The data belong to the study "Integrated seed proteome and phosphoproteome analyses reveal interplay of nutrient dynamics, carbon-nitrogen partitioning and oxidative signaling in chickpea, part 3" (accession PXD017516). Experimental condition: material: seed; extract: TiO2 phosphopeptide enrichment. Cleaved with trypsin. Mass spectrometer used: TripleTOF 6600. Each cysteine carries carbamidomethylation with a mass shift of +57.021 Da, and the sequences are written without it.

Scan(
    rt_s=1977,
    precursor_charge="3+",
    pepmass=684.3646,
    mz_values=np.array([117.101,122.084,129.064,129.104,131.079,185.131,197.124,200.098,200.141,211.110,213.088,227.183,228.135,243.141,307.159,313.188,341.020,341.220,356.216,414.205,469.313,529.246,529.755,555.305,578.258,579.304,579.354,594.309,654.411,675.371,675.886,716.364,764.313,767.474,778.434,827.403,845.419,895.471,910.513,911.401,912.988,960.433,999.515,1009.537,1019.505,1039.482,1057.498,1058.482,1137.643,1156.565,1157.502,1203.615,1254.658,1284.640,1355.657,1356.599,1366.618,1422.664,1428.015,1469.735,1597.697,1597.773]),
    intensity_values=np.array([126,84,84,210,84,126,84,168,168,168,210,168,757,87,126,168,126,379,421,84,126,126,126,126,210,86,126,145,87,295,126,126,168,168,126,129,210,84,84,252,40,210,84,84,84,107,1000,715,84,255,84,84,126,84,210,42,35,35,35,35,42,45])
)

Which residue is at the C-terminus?
Lysine (K).

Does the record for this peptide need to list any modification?
No, none to report.

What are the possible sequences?
VQLLEIAQVPDEHVGEFK 99%

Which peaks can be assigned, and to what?
m/z 1057.498: y9
m/z 228.135: b2
m/z 356.216: int LLE
m/z 341.220: b3
m/z 1156.565: y10
m/z 129.104: y1-H2O
m/z 213.088: int PD
m/z 578.258: int PDEHV
m/z 845.419: y7
m/z 960.433: y8
m/z 1355.657: y12
m/z 200.141: a2
m/z 211.110: b2-NH3
m/z 313.188: int IAQ
m/z 767.474: b7
m/z 827.403: y7-H2O
m/z 185.131: int IA
m/z 529.246: y9++
m/z 716.364: y6
m/z 1039.482: y9-H2O
m/z 579.304: y5
m/z 414.205: y7-H2O++
m/z 1284.640: y11
m/z 1597.773: y14

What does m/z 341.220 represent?
At m/z 341.220 the ion is b3, which denotes the first 3 residues (VQL), charge 1+.

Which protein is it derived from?
UTP--glucose-1-phosphate uridylyltransferase (LOC101489484, A0A1S2XKM3), residues 268 to 285.

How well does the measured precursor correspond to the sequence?
From the calculated m/z, 684.3651, an error of -0.7 ppm follows.